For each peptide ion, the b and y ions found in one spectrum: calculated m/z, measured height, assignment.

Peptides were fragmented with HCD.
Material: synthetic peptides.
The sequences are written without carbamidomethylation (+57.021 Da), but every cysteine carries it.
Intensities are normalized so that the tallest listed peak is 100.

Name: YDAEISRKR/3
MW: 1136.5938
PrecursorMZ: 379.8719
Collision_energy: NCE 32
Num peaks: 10
175.119 41 y(1)
273.677 3 y(4)++
279.098 5 b(2)
303.214 5 y(2)
330.219 21 y(5)++
394.741 12 y(6)++
430.259 87 y(7)++
487.773 100 y(8)++
546.347 5 y(4)
659.431 3 y(5)

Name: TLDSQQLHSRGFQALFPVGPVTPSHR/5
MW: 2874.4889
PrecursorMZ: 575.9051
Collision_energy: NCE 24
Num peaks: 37
175.119 4 y(1)
200.109 1 y(3)++
215.139 36 b(2)
248.635 25 y(4)++
299.159 17 y(5)++
312.178 2 y(2)
330.166 3 b(3)
348.693 1 y(6)++
349.530 11 y(10)+++
397.219 51 y(7)++
398.552 2 y(11)+++
399.210 6 y(3)
425.730 62 y(8)++
475.264 3 y(9)++
496.263 100 y(4)
500.251 2 b(13)+++
523.791 45 y(10)++
523.930 15 b(14)+++
561.625 11 b(15)+++
597.310 66 y(5)
610.648 11 b(16)+++
642.999 4 b(17)+++
695.029 4 b(19)+++
696.379 16 y(6)
697.373 7 y(19)+++
749.873 5 b(13)++
760.403 3 b(21)+++
785.392 36 b(14)++
786.399 12 b(7)
793.432 18 y(7)
841.934 60 b(15)++
850.453 36 y(8)
915.468 59 b(16)++
949.521 4 y(9)
1013.529 2 b(18)++
1042.040 5 b(19)++
1046.574 2 y(10)

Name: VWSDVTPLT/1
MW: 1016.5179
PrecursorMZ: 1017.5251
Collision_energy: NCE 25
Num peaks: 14
233.150 3 y(2)
286.155 16 b(2)
330.202 79 y(3)
373.187 5 b(3)
431.250 68 y(4)
488.214 36 b(4)
530.318 2 y(5)
587.282 31 b(5)
645.345 2 y(6)
688.330 100 b(6)
732.377 5 y(7)
785.383 8 b(7)
898.467 23 b(8)
918.457 1 y(8)

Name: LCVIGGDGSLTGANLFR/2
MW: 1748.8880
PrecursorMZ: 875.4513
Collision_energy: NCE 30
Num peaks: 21
175.119 6 y(1)
274.122 71 b(2)
322.187 6 y(2)
373.190 72 b(3)
435.271 4 y(3)
486.274 5 b(4)
543.296 2 b(5)
549.314 5 y(4)
620.352 2 y(5)
677.373 14 y(6)
689.360 4 y(14)++
738.894 2 y(15)++
778.421 20 y(7)
891.505 12 y(8)
978.537 5 y(9)
1035.558 30 y(10)
1150.585 11 y(11)
1207.607 24 y(12)
1264.628 100 y(13)
1377.712 49 y(14)
1476.781 18 y(15)